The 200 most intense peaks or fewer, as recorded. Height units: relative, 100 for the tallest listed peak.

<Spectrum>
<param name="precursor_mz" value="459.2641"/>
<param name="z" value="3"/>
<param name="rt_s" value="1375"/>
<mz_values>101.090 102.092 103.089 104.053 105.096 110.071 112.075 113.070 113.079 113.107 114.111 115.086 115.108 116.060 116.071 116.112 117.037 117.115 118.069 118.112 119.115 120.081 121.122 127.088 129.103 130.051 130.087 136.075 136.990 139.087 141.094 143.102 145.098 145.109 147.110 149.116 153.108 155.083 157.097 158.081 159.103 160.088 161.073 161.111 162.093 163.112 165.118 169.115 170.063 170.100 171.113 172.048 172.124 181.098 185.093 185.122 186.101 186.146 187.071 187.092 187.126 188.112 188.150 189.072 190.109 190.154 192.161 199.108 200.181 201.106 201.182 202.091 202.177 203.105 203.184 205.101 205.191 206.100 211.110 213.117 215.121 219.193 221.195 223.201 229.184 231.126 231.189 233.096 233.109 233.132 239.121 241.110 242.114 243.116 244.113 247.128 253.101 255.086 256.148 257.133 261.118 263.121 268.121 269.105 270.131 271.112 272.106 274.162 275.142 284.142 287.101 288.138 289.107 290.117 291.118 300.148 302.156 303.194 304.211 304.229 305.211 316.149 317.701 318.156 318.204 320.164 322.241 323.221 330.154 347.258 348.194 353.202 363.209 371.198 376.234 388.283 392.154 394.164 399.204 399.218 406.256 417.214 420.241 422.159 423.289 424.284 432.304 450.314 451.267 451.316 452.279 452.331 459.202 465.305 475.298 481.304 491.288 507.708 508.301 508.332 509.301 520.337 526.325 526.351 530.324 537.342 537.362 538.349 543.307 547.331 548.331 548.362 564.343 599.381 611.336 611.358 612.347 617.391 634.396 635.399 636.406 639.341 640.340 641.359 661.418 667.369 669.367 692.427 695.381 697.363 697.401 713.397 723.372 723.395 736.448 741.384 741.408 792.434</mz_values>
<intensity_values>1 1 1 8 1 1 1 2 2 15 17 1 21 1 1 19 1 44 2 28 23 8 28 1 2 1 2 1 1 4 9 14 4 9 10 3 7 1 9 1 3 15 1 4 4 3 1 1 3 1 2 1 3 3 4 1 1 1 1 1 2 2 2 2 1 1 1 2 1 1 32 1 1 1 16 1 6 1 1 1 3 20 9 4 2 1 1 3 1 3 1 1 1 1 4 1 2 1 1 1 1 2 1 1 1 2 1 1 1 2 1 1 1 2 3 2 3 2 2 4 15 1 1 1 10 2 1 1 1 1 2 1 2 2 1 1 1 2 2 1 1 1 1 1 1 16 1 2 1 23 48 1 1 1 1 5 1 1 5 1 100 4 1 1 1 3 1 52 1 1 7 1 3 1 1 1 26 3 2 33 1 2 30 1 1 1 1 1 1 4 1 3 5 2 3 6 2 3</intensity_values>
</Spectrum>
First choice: [iTRAQ8plex]-FGMTPSK[iTRAQ8plex]
Reliability: almost certain
Competing matches: none close
Monoisotopic mass: 1374.7791 Da
Precursor mass error: -6.2 ppm
Share of listed intensity explained: 62%
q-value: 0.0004
Protein: Transitional endoplasmic reticulum ATPase (Vcp, Q01853)
Location: 506-512
Taxon: Mus musculus
Residues whose order the peaks leave open: none
Peak assignments:
- imm M, 104.053
- reporter ion, 113.107
- reporter ion, 114.111
- reporter ion, 115.108
- reporter ion, 116.112
- reporter ion, 117.115
- reporter ion, 118.112
- reporter ion, 119.115
- reporter ion, 121.122
- int. PS-CO, 157.097
- int. TP-CO, 171.113
- int. TP-H2O, 181.098
- int. PS, 185.093
- int. TP, 199.108
- int. MT-CO, 205.101
- int. MT, 233.096
- int. GMT-H2O, 272.106
- int. GMT, 290.117
- intact tag, 305.211
- y3^2+, 318.204
- a1, 424.284
- y1, 451.316
- b1, 452.279
- a2, 481.304
- b2-H2O, 491.288
- b2, 509.301
- y2-H2O, 520.337
- y2, 538.349
- a3, 612.347
- y3-H2O, 617.391
- y3, 635.399
- y3 isotope, 636.406
- b3, 640.340
- a4, 713.397
- b4-H2O, 723.372
- y4, 736.448
- b4, 741.384

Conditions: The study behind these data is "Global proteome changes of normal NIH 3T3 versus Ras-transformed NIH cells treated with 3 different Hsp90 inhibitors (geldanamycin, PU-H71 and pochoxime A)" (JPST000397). Derived from Mus musculus. Conditions of this sample: material: cultured fibroblast cells; time: 24 h treatment; medium: DMEM with 10% fetal bovine serum; mixed in run: normal NIH-3T3 and Ras-transformed NIH-3T3 cells treated with vehicle (DMSO), geldanamycin, PU-H71 or pochoxime A. The sample was digested using trypsin. Instrument of acquisition: TripleTOF 5600.